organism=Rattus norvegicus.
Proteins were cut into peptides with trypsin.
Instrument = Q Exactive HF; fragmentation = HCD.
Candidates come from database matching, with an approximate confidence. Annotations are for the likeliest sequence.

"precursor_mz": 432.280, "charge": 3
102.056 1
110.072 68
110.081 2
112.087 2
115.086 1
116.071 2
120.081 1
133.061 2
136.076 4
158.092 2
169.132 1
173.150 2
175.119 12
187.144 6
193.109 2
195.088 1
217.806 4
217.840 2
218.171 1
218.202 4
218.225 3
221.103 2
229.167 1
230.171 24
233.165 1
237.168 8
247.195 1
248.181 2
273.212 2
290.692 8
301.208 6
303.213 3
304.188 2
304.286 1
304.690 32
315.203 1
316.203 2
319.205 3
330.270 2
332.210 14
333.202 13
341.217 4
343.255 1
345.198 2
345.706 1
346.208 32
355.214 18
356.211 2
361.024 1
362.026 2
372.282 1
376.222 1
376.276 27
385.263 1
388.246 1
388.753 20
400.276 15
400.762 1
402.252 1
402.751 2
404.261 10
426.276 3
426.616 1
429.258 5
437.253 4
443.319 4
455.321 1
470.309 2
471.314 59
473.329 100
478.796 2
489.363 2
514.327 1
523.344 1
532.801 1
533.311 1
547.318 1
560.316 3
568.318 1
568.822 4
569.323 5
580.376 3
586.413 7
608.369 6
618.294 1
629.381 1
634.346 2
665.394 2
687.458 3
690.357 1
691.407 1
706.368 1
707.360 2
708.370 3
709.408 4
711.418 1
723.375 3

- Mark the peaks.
  110.072 = immonium H, 230.171 = tag ion, 237.168 = y2(2+), 273.212 = a1, 301.208 = b1, 304.690 = b4(2+), 346.208 = b5-18(2+), 355.214 = b5(2+), 372.282 = a2, 376.276 = y1, 400.276 = b2, 402.751 = b6-18(2+), 426.276 = parent-18(3+), 443.319 = a3, 455.321 = y2-18, 471.314 = b3, 473.329 = y2, 580.376 = a4, 586.413 = y3, 608.369 = b4, 687.458 = y4, 691.407 = b5-18

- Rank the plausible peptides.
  {"[TMT6plex]-AVAHTLPK[TMT6plex]": "99%"}

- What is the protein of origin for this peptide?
  Pogo transposable element derived with ZNF domain (Pogz, A0ABK0LDR4), residues 1171 to 1178.